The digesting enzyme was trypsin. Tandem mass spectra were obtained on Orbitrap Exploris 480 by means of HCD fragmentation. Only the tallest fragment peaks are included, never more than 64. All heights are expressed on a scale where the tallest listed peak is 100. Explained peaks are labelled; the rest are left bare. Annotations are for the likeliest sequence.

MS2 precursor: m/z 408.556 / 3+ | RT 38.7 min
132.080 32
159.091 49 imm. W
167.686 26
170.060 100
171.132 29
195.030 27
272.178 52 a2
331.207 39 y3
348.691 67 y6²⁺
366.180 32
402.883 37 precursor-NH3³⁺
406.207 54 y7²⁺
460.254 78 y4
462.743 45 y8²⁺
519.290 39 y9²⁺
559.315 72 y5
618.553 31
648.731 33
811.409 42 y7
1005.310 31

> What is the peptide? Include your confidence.
WILDHVEGVR [secure]

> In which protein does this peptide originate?
Glycerol kinase (glpK, A0A4P9C9B7), residues 144 to 153.

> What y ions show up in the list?
y3, y4, y5, y6, y7, y8 and y9.